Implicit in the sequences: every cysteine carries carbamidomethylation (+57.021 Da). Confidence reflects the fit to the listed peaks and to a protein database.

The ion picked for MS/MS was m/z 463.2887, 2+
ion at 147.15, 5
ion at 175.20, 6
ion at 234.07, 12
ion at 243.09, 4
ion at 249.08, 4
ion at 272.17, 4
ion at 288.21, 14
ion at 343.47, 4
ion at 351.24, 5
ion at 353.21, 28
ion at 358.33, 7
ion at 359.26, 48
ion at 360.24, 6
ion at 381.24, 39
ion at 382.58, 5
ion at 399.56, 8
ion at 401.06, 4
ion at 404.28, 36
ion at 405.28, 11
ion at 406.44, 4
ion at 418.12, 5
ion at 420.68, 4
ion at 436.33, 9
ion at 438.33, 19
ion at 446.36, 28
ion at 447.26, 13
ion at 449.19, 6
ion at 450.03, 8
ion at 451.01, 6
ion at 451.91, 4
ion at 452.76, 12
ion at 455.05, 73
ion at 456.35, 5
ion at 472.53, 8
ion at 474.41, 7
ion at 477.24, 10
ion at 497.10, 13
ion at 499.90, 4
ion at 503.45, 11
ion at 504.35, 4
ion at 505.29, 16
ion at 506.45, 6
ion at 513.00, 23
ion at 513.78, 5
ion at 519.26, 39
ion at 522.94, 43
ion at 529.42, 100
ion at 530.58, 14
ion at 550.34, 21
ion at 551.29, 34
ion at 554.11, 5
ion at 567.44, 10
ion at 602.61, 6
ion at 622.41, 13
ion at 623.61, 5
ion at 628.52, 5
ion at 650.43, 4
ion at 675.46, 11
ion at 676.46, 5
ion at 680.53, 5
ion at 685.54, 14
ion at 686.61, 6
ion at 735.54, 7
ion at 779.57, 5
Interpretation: [Acetyl]-DLKPAIVK
Confidence in the match: 85%
Next best: none
Mods: acetylation on the N-terminus
Monoisotopic mass: 924.5644 Da
Precursor error: -1.7 ppm
Matched intensity: 16%
Cleavages seen: 3 of 7
Protein: Alpha-2-macroglobulin-P (A2m, Q6GQT1)
Protein positions: 1441-1448
Neutral mass: 924.563 Da
Fragment matches: 359.26 y3; 381.24 b3-H2O; 550.34 b5-NH3; 567.44 b5; 360.24 y3 M+1; 779.57 b7; 147.15 y1; 680.53 b6; 243.09 a2

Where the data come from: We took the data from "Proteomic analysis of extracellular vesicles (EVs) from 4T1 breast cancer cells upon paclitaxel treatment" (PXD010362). The sample material stems from Mus musculus. Sample conditions: strain: 4T1; material: extracellular vesicles; treatment: paclitaxel; time: 72 h; medium: EV-depleted medium with 5% FBS. These spectra were measured on LTQ Orbitrap Elite. MS2 resolution: low (0.5 m/z tolerance).